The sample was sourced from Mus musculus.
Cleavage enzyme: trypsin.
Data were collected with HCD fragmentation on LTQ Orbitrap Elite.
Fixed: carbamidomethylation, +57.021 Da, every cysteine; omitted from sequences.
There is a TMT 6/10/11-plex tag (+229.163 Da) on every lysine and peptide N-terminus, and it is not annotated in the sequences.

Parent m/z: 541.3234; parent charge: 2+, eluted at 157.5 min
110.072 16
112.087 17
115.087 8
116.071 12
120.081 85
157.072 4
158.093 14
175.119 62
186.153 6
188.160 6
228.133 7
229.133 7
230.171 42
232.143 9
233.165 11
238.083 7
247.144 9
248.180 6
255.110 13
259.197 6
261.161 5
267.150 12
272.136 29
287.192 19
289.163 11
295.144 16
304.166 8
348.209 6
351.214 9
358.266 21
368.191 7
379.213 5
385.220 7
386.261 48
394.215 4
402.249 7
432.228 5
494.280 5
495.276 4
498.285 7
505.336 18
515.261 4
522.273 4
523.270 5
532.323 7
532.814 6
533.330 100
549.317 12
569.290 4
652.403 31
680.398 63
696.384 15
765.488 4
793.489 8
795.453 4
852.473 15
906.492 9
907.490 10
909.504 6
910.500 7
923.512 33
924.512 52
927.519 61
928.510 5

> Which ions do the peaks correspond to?
175.119  y1
289.163  y2
402.249  y3
549.317  y4
696.384  y5
795.453  y6
287.192  b1
386.261  b2
533.330  b3
680.398  b4
793.489  b5
158.093  y1-NH3
272.136  y2-NH3
385.220  y3-NH3
259.197  a1
358.266  a2
505.336  a3
652.403  a4
765.488  a5
532.814  p-NH3^2
228.133  int(LN)
233.165  int(FL-CO)
247.144  int(VF)
261.161  int(FL)
267.150  int(FF-CO)
295.144  int(FF)
394.215  int(VFF)
522.273  int(FFLN)
112.087  imm(R-NH3)
120.081  imm(F)
230.171  tag ion

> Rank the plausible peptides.
GVFFLNR - very high

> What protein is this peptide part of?
Cap-specific mRNA (nucleoside-2'-O-)-methyltransferase 1 (Cmtr1, Q9DBC3), residues 228 to 234 (shared; other genes: 2).

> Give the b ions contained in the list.
b1, b2, b3, b4 and b5.

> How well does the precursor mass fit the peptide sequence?
We calculate m/z 541.3214, so the error is +3.6 ppm.

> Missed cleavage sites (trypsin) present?
It has none.